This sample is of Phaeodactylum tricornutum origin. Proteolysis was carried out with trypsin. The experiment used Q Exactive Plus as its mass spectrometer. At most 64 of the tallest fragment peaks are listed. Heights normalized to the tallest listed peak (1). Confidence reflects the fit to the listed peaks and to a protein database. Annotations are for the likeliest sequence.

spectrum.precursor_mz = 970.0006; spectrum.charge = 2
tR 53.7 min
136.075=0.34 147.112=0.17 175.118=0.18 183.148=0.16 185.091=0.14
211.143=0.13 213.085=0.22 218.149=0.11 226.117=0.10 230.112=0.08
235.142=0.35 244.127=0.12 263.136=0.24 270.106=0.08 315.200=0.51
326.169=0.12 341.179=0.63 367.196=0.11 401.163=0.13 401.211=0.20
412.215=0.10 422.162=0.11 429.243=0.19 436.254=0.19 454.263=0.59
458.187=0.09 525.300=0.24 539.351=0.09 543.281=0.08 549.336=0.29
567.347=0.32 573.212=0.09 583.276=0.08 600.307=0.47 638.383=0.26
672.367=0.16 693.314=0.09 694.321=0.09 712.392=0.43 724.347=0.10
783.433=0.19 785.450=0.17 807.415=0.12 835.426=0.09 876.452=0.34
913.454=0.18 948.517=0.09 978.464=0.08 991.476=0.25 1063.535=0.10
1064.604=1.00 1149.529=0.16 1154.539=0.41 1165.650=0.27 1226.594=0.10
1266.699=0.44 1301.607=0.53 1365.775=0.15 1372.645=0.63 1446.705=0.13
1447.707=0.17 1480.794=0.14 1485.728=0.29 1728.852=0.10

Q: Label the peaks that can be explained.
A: 147.112 [y1], 218.149 [y2], 315.200 [y3], 429.243 [y4], 543.281 [y5], 600.307 [y6], 876.452 [y8], 991.476 [y9], 1154.539 [y10], 1301.607 [y11], 1372.645 [y12], 1485.728 [y13], 807.415 [y14(2+)], 1728.852 [y15], 913.454 [y16(2+)], 211.143 [b2], 326.169 [b3], 454.263 [b4], 567.347 [b5], 638.383 [b6], 785.450 [b7], 948.517 [b8], 1063.535 [b9], 1226.594 [b10], 412.215 [y4-17], 583.276 [y6-17], 436.254 [b4-18], 549.336 [b5-18], 183.148 [a2], 539.351 [a5], 185.091 [internal-PD-28], 213.085 [internal-PD], 244.127 [internal-DK], 341.179 [internal-PDK], 525.300 [internal-PDKLA], 672.367 [internal-PDKLAF], 136.075 [Y immonium]

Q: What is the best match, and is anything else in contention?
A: {"IPDKLAFYDYIGNNPAK": "99%"}

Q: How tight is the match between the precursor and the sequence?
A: Against the calculated m/z of 970.0016, the error is -1.1 ppm.

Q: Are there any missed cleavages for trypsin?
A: After K4; 1 in total.

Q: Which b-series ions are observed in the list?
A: b2, b3, b4, b5, b6, b7, b8, b9 and b10.

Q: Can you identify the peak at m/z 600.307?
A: m/z 600.307 corresponds to y6, i.e. the last 6 residues (GNNPAK), charge 1+.